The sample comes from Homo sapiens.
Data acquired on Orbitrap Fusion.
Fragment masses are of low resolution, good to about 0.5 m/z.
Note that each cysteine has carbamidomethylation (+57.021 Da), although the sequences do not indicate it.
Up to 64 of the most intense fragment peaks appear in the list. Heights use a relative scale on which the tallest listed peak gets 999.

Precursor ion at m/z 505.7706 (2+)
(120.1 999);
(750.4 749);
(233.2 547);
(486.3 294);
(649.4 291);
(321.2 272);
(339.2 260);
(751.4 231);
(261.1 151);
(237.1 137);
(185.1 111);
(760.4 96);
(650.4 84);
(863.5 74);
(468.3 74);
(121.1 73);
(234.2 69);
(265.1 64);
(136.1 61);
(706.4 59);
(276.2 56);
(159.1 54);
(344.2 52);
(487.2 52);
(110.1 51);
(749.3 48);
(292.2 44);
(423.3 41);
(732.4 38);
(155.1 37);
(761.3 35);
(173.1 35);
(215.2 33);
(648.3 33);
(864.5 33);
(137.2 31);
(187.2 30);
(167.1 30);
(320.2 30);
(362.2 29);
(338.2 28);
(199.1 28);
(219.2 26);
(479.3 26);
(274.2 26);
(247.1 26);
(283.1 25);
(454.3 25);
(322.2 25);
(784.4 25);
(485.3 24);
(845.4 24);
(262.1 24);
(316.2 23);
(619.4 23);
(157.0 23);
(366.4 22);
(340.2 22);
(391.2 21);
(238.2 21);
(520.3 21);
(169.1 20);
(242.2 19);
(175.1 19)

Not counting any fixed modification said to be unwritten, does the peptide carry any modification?
Yes. What should be reported: a heavy SILAC label on R8.

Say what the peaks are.
136.1,imm. Y
167.1,y1-18
185.1,y1
233.2,a2
242.2,y2
261.1,b2
321.2,y3-18
339.2,y3
344.2,b3-18
362.2,b3
486.3,y4
487.2,y4 isotope
649.4,y5
650.4,y5 isotope
732.4,y6-18
750.4,y6
845.4,y7-18
863.5,y7
864.5,y7 isotope

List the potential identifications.
FLTYFPGR[+10.0083]
P(correct): 99%

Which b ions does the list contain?
b2 and b3.